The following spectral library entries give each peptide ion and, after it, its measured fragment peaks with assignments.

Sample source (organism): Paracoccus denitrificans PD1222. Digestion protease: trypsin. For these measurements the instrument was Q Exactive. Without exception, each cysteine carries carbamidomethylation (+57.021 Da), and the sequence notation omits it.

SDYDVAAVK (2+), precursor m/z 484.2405
70.066 / 16, 72.082 / 25 (V immonium), 74.061 / 5, 84.045 / 6, 84.082 / 23 (K-NH3 immonium), 86.097 / 18
87.056 / 7, 88.040 / 3 (D immonium), 101.072 / 4, 102.056 / 2, 104.054 / 5, 110.072 / 12
115.051 / 16, 115.087 / 2, 120.081 / 27, 129.066 / 2, 129.103 / 20 (y(1)-H2O), 130.087 / 12 (y(1)-NH3)
131.082 / 15, 136.076 / 100 (Y immonium), 143.118 / 3 (VA-CO internal), 147.113 / 26 (y(1)), 157.061 / 62, 171.113 / 5 (VA internal)
171.150 / 4, 175.071 / 47 (a(2)), 175.120 / 5, 187.073 / 3, 187.108 / 2 (DV-CO internal), 197.129 / 4
203.066 / 42 (b(2)), 215.103 / 4 (DV internal), 226.119 / 2, 228.171 / 3 (y(2)-H2O), 233.093 / 2, 242.150 / 9 (VAA internal)
246.181 / 18 (y(2)), 251.103 / 13 (DY-CO internal), 258.145 / 4, 279.098 / 13 (DY internal), 286.139 / 12 (DVA internal), 313.224 / 3
317.218 / 13 (y(3)), 320.124 / 5, 341.221 / 2 (VAAV internal), 357.178 / 17 (DVAA internal), 378.168 / 5 (YDV internal), 388.255 / 16 (y(4))
390.200 / 2, 394.125 / 3 (DYD internal), 420.196 / 5, 449.204 / 5 (YDVA internal), 456.245 / 4, 463.149 / 2 (b(4)-H2O)
475.234 / 5 (p-H2O++), 481.155 / 2 (b(4)), 487.324 / 24 (y(5)), 492.243 / 2, 520.240 / 10, 586.318 / 3
587.322 / 4, 602.351 / 29 (y(6)), 765.415 / 27 (y(7)), 880.441 / 4 (y(8))
Certainty: 99%

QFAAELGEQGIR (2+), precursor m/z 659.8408
101.072 / 26 (a(1)), 102.056 / 5 (E immonium), 104.053 / 8, 110.072 / 24, 115.087 / 5 (AA-CO internal), 120.081 / 27 (F immonium)
129.103 / 19, 130.066 / 7, 136.076 / 5, 143.082 / 9 (AA internal), 147.112 / 5, 158.092 / 6 (y(1)-NH3)
159.092 / 9, 171.113 / 5 (LG internal), 175.119 / 50 (y(1)), 187.073 / 7 (GE internal), 201.087 / 38 (AE internal), 201.123 / 6
203.119 / 7, 227.458 / 6, 230.129 / 56, 231.113 / 58, 248.140 / 76 (a(2)), 258.124 / 54 (b(2)-H2O)
259.107 / 7 (b(2)-NH3), 261.156 / 6, 272.125 / 8 (AAE internal), 276.134 / 36 (b(2)), 290.153 / 6, 302.151 / 10
314.206 / 10, 329.160 / 26 (b(3)-H2O), 330.144 / 88 (b(3)-NH3), 345.224 / 18 (y(3)), 347.172 / 32 (b(3)), 360.158 / 6
373.187 / 17, 400.198 / 20 (b(4)-H2O), 401.181 / 45 (b(4)-NH3), 473.285 / 38 (y(4)), 529.241 / 10 (b(5)-H2O), 530.225 / 9 (b(5)-NH3)
602.323 / 6 (y(5)), 617.286 / 9, 642.391 / 30, 650.330 / 18, 650.837 / 96 (p-H2O++), 762.989 / 7
772.433 / 99 (y(7)), 883.470 / 8 (y(8)-H2O), 884.440 / 6 (y(8)-NH3), 901.474 / 53 (y(8)), 972.512 / 82 (y(9)), 973.502 / 29
1043.549 / 100 (y(10)), 1045.573 / 6, 1190.603 / 6
Certainty: 99%

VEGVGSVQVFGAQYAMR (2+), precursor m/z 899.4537
129.102 / 9 (GV-CO internal), 157.098 / 7 (GV internal), 175.119 / 29 (y(1)), 187.072 / 8 (EG internal), 201.123 / 20 (a(2)), 215.141 / 8
219.150 / 9 (VF-CO internal), 226.119 / 7, 227.507 / 6, 228.135 / 5 (VQ internal), 229.118 / 40 (b(2)), 240.134 / 7
247.145 / 19 (VF internal), 286.140 / 70 (b(3)), 303.177 / 8, 340.188 / 7, 343.161 / 7 (EGVG internal), 357.214 / 29 (a(4))
377.198 / 5 (y(3)), 385.208 / 7 (b(4)), 412.188 / 6, 454.232 / 6, 489.244 / 6, 493.239 / 5
511.255 / 11 (b(6)-H2O), 540.258 / 9 (y(4)), 610.316 / 7 (b(7)-H2O), 657.326 / 8, 708.397 / 6, 738.384 / 6 (b(8)-H2O)
739.353 / 9 (y(6)), 746.211 / 7, 796.378 / 58 (y(7)), 880.419 / 9, 943.446 / 96 (y(8)), 1042.517 / 68 (y(9))
1123.535 / 7, 1153.543 / 9 (y(10)-NH3), 1170.577 / 100 (y(10)), 1269.648 / 38 (y(11)), 1310.617 / 7, 1321.562 / 7
1356.677 / 28 (y(12)), 1413.698 / 71 (y(13)), 1438.652 / 10, 1569.795 / 10 (y(15))
Certainty: 99%

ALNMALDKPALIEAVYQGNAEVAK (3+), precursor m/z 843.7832
175.120 / 6, 185.129 / 16 (b(2)), 201.087 / 11 (EA internal), 218.150 / 25 (y(2)), 235.144 / 7, 243.134 / 12 (IE internal)
244.130 / 7 (DK internal), 246.091 / 8 (NM internal), 282.181 / 8 (PAL internal), 292.129 / 14 (YQ internal), 299.172 / 38 (b(3)), 300.151 / 6
314.171 / 7 (IEA internal), 317.128 / 10 (NMA internal), 317.218 / 17 (y(3)), 354.213 / 9, 372.150 / 6 (GNAE internal), 388.166 / 8
410.278 / 6 (KPAL internal), 430.213 / 14 (b(4)), 446.262 / 12 (y(4)), 456.230 / 6, 471.222 / 6, 483.183 / 7
484.225 / 9 (b(5)-NH3), 501.250 / 24 (b(5)), 517.299 / 8 (y(5)), 525.305 / 10, 569.820 / 9 (b(11)++), 595.344 / 6 (PALIEA internal)
597.307 / 10 (b(6)-NH3), 614.334 / 16 (b(6)), 626.360 / 7 (b(12)++), 631.345 / 10 (y(6)), 638.388 / 14, 688.364 / 86 (y(7))
690.882 / 18 (b(13)++), 709.423 / 7, 723.444 / 7, 726.903 / 7, 729.363 / 10 (b(7)), 751.471 / 6
767.430 / 13 (b(15)-NH3++), 798.421 / 7, 799.397 / 30 (y(8)-NH3), 816.423 / 37 (y(8)), 822.504 / 7, 838.468 / 11
880.515 / 14, 951.552 / 21, 954.515 / 6 (b(9)), 979.485 / 100 (y(9)), 1007.492 / 17, 1008.493 / 24
1022.590 / 8, 1025.548 / 12 (b(10)), 1078.553 / 30 (y(10)), 1138.631 / 44 (b(11)), 1149.587 / 19 (y(11)), 1194.578 / 6
1251.720 / 11 (b(12)), 1278.636 / 14 (y(12)), 1280.615 / 10, 1451.805 / 10 (b(14))
Certainty: 99%